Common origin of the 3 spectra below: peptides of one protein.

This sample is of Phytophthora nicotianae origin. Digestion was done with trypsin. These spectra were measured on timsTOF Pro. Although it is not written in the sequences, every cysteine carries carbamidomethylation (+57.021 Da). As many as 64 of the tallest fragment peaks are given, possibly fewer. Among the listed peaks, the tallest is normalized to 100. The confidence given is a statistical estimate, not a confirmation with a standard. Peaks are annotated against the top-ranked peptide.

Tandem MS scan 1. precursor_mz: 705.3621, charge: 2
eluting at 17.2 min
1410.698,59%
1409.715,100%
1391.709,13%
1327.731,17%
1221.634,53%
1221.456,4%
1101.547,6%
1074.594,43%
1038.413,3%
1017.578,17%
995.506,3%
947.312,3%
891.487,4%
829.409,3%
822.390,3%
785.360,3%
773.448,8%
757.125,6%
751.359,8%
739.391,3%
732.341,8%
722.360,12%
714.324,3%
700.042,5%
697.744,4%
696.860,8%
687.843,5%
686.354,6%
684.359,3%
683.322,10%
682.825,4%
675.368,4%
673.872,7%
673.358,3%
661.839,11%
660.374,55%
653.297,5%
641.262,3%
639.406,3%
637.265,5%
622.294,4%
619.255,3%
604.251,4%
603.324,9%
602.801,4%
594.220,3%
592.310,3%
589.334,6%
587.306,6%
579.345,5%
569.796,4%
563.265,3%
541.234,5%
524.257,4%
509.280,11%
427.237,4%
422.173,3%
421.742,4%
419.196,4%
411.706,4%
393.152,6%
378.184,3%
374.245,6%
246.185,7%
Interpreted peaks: 246.19 [y2]; 374.25 [y3]; 509.28 [y9^2]; 589.33 [y5]; 602.80 [y11-17^2]; 619.26 [b6-18]; 637.27 [b6]; 660.37 [y6]; 661.84 [y12^2]; 673.36 [precursor-64^2]; 686.35 [b7-64]; 732.34 [b7-18]; 773.45 [y7]; 1017.58 [y9]; 1074.59 [y10]; 1221.63 [y11]; 1409.72 [precursor]
Candidates, best first:
* STM(ox)GPFIASQQVK 0.99

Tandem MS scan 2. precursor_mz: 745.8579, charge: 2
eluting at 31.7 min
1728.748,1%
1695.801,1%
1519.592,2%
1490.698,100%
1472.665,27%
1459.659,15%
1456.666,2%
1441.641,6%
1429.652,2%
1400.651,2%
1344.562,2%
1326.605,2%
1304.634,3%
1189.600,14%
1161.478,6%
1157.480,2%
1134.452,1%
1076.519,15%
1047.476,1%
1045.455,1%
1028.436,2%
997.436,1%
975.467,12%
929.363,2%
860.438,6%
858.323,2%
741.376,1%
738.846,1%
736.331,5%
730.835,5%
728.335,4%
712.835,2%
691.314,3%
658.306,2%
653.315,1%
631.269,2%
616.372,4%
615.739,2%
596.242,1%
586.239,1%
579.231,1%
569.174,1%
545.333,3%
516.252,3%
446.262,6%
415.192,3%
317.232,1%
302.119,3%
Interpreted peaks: 302.12 [b2]; 415.19 [b3]; 446.26 [y4]; 516.25 [b4]; 545.33 [y5]; 616.37 [y6]; 631.27 [b5]; 860.44 [y8]; 975.47 [y9]; 1045.46 [b9]; 1076.52 [y10]; 1189.60 [y11]; 1304.63 [y12]; 1326.61 [b12-18]
Candidates, best first:
* WDLTDDEAVELGK 0.99

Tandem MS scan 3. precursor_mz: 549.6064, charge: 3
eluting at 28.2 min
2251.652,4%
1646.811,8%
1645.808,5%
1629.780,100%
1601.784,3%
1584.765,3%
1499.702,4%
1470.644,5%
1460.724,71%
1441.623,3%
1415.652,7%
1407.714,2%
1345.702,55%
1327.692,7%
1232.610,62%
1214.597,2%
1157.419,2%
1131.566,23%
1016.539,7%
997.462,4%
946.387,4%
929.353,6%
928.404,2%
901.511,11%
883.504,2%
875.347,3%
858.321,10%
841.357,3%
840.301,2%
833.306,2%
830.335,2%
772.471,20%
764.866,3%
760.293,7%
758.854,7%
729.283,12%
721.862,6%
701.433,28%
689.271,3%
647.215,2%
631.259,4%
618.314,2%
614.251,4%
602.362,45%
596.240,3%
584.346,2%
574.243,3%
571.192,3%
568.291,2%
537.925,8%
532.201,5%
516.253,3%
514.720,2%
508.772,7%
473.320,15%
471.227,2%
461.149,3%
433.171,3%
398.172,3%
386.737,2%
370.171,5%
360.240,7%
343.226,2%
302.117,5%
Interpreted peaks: 302.12 [b2]; 360.24 [y3]; 386.74 [y7^2]; 461.15 [TDDE internal]; 473.32 [y4]; 508.77 [y9^2]; 516.25 [b4]; 584.35 [y5-18]; 602.36 [y5]; 701.43 [y6]; 721.86 [y13-18^2]; 772.47 [y7]; 875.35 [b7]; 883.50 [y8-18]; 901.51 [y8]; 946.39 [b8]; 1016.54 [y9]; 1131.57 [y10]; 1214.60 [y11-18]; 1232.61 [y11]; 1327.69 [y12-18]; 1345.70 [y12]; 1460.72 [y13]; 1646.81 [precursor]
Candidates, best first:
* WDLTDDEAVELGKR 0.99

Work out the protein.
Proteasome subunit beta (AM587_10002159, W2HU14).

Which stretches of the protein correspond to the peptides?
STMGPFIASQQVK (102-114), WDLTDDEAVELGK (231-243), WDLTDDEAVELGKR (231-244).

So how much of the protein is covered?
Coverage = 27/288 residues = 9%.